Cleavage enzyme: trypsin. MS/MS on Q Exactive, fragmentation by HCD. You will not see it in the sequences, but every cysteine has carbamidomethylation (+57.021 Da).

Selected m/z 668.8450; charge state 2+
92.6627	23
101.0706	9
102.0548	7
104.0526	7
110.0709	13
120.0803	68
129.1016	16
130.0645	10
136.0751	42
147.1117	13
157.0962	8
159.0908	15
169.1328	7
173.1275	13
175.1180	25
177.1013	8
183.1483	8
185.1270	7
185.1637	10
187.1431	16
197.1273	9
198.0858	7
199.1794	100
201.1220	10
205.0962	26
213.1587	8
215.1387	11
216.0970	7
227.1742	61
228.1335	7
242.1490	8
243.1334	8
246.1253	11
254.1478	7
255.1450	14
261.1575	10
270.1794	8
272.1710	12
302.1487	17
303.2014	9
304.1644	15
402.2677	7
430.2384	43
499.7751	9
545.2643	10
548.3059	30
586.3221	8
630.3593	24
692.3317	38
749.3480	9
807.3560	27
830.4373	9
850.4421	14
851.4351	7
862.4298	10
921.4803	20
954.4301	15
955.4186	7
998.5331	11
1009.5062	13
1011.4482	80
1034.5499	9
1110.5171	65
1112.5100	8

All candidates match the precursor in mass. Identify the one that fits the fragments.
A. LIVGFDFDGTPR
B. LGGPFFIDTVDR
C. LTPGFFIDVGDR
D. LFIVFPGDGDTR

A = LIVGFDFDGTPR. Matched b and y ions by option: 10 for A, 2 for B, 2 for C and 2 for D.

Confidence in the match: 0.99
Fragment assignments: imm F = 120.08, VG-28 internal = 129.10, VG internal = 157.10, y1 = 175.12, GF-28 internal = 177.10, IV-28 internal = 185.16, a2 = 199.18, GF internal = 205.10, IV internal = 213.16, b2 = 227.17, y2-17 = 255.15, IVG internal = 270.18, y2 = 272.17, VGF internal = 304.16, y4 = 430.24, y5 = 545.26, y6 = 692.33, y7 = 807.36, y8 = 954.43, y9 = 1011.45, y10 = 1110.52